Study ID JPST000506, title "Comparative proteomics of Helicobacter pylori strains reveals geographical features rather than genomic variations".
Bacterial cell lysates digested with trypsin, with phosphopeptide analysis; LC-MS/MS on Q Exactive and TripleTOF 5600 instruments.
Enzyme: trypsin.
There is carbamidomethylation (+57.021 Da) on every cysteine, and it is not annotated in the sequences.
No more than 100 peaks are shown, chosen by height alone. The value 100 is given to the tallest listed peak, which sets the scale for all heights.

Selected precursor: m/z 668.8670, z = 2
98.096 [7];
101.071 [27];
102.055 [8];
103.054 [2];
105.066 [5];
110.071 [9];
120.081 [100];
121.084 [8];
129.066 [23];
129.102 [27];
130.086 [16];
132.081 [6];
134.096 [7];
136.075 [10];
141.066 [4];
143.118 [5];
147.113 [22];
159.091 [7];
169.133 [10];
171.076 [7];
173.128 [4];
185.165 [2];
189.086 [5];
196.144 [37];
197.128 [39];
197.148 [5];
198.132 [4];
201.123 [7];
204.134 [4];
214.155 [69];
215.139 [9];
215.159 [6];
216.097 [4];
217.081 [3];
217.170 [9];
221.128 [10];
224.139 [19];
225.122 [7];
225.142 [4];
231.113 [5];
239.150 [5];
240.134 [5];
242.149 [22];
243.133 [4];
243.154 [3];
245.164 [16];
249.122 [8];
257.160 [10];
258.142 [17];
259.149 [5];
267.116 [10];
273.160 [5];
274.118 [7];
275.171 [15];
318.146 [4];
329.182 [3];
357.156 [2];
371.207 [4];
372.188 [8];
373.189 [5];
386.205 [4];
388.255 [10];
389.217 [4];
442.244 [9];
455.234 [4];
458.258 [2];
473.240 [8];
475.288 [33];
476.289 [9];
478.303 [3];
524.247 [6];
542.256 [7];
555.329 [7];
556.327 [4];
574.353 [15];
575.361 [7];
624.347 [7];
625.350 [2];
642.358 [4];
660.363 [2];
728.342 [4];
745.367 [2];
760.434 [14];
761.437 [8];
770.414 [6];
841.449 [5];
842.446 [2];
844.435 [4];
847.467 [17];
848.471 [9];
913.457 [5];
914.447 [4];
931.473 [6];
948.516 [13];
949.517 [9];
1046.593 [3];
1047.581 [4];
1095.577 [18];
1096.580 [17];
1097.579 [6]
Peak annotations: 147.113 is y1, 275.171 is y2, 388.255 is y3, 475.288 is y4, 574.353 is y5, 760.434 is y6, 847.467 is y7, 948.516 is y8, 1095.577 is y9, 242.149 is b2, 389.217 is b3, 129.102 is y1-H2O, 130.086 is y1-NH3, 257.160 is y2-H2O, 258.142 is y2-NH3, 458.258 is y4-NH3, 224.139 is b2-H2O, 225.122 is b2-NH3, 371.207 is b3-H2O, 372.188 is b3-NH3, 473.240 is b4-NH3, 745.367 is b6-H2O, 844.435 is b7-H2O, 931.473 is b8-H2O, 101.071 is a1, 214.155 is a2, 171.076 is int. TS-H2O, 173.128 is int. SL-CO, 189.086 is int. TS, 201.123 is int. SL, 221.128 is int. FT-CO, 231.113 is int. FT-H2O, 249.122 is int. FT, 274.118 is int. SW, 329.182 is int. SLQ, 373.189 is int. SWV, 120.081 is Imm-F, 159.091 is Imm-W, 121.084 is Imm-F isotope, 215.159 is a2 isotope, 225.142 is b2-H2O isotope, 243.154 is b2 isotope, 259.149 is y2-NH3 isotope, 476.289 is y4 isotope, 575.361 is y5 isotope, 761.437 is y6 isotope, 848.471 is y7 isotope, 949.517 is y8 isotope, 1096.580 is y9 isotope, 1097.579 is y9 2nd isotope
Likeliest peptide: QIFTSWVSLQK 99%
PTMs: none
Chemical formula: C63H97N15O17
Intensity explained: 65%
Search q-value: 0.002
Source protein: Cag pathogenicity island protein CagA (CagA, A0A097ZNM1)
Position in protein: 123-133
Observed mass: 1335.719 Da
Termini: one end was not made by the enzyme